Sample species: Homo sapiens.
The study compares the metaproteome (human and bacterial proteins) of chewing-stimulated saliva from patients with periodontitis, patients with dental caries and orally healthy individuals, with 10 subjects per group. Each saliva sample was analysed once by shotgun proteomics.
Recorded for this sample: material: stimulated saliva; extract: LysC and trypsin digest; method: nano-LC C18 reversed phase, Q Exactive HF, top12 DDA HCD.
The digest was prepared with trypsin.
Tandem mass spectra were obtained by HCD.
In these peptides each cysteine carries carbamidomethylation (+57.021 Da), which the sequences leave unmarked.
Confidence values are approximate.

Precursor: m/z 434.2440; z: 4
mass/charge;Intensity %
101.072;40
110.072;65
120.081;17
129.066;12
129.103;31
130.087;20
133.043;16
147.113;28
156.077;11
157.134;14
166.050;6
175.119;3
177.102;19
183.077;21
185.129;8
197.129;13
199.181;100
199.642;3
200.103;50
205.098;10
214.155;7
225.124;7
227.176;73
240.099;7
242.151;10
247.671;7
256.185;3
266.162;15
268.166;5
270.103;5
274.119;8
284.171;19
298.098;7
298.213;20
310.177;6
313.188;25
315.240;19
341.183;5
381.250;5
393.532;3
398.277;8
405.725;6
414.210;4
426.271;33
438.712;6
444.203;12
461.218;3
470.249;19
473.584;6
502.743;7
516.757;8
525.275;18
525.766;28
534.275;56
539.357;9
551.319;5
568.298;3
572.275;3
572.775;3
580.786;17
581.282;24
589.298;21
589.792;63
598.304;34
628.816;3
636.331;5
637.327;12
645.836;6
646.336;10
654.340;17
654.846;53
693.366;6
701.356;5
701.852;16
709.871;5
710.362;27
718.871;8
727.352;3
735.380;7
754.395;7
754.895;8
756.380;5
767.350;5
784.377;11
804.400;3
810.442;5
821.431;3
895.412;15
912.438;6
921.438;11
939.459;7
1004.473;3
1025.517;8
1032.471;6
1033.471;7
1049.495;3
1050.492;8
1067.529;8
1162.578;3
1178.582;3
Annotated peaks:
| m/z | ion |
|---|---|
| 147.11 | y1 +K |
| 284.17 | y2 +H |
| 444.20 | y3 +C |
| 654.34 | y5 +PL |
| 810.44 | y6 +R |
| 405.73 | y6++ |
| 470.25 | y7++ +E |
| 534.28 | y8++ +Q |
| 598.30 | y9++ +Q |
| 654.85 | y10++ +I |
| 718.87 | y11++ +Q |
| 754.40 | y12++ +A |
| 227.18 | b2 +LL |
| 298.21 | b3 +A |
| 426.27 | b4 +Q |
| 539.36 | b5 +I |
| 129.10 | y1-H2O |
| 130.09 | y1-NH3 |
| 266.16 | y2-H2O |
| 525.28 | y8-H2O++ |
| 525.77 | y8-NH3++ |
| 1178.58 | y9-NH3 |
| 589.30 | y9-H2O++ |
| 589.79 | y9-NH3++ |
| 645.84 | y10-H2O++ |
| 646.34 | y10-NH3++ |
| 709.87 | y11-H2O++ |
| 710.36 | y11-NH3++ |
| 199.18 | a2 |
| 398.28 | a4 |
| 157.13 | LA-CO internal |
| 185.13 | LA internal |
| 200.10 | AQ internal |
| 214.16 | QI-CO internal |
| 242.15 | QI internal |
| 270.10 | CH-CO internal |
| 298.10 | CH internal |
| 313.19 | LAQ internal |
| 414.21 | QER internal |
| 101.07 | immonium Q |
| 110.07 | immonium H |
| 133.04 | immonium C(cam) |
| 754.90 | y12++ isotope |
Peptide call: LLAQIQQERPLCHK (confidence 0.99)
Modified residues: only the fixed ones | Molecular formula: C75H128N24O21S | Theoretical neutral mass: 1732.9407 Da | Explained intensity: 70% | Backbone bonds with an ion: 11 of 13 | Measured neutral mass: 1732.947 Da | Order not shown by the fragments: P10-L11